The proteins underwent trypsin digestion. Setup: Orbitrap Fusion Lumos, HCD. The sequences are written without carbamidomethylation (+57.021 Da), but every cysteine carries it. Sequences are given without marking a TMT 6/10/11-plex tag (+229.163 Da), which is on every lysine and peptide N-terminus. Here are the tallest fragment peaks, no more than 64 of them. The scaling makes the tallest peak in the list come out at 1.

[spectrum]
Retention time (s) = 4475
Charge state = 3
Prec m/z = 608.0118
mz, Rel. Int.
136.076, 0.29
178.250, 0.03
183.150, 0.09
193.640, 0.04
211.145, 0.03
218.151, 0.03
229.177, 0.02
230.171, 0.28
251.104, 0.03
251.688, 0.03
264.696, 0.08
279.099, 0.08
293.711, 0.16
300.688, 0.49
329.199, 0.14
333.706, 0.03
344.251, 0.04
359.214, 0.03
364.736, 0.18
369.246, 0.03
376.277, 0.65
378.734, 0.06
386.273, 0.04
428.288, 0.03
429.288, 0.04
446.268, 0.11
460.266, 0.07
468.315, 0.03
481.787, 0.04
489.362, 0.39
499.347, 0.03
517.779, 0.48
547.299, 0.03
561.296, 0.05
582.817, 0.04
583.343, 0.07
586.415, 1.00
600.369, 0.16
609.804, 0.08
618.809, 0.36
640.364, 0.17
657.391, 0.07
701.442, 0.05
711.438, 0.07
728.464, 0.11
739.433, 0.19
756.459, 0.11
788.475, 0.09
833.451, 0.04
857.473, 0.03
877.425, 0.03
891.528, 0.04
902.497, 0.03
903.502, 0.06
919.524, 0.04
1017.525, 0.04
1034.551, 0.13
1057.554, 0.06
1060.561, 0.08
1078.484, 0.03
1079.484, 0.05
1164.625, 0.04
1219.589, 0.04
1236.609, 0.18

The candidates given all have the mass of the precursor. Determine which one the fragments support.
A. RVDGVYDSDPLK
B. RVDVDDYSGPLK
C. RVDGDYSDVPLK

Choice A, RVDGVYDSDPLK. Looking at matched b and y ions, we get 22 for A, 10 for B and 12 for C.

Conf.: 99%
Peaks accounted for: Imm-Y (136.08) | int PL-CO (183.15) | b1^2+ (193.64) | int PL (211.15) | tag ion (230.17) | int YD-CO (251.10) | int YD (279.10) | y3^2+ (293.71) | b3^2+ (300.69) | b4^2+ (329.20) | y1 (376.28) | b5^2+ (378.73) | b1 (386.27) | b6^2+ (460.27) | b2-NH3 (468.32) | y2 (489.36) | b7^2+ (517.78) | b8^2+ (561.30) | b3-NH3 (583.34) | y3 (586.42) | b3 (600.37) | b9-H2O^2+ (609.80) | b9^2+ (618.81) | b4-NH3 (640.36) | b4 (657.39) | y4 (701.44) | a5 (728.46) | b5-NH3 (739.43) | b5 (756.46) | y5 (788.48) | a6 (891.53) | b6-NH3 (902.50) | y6 (903.50) | b6 (919.52) | b7-NH3 (1017.53) | b7 (1034.55) | b9-NH3 (1219.59) | b9 (1236.61)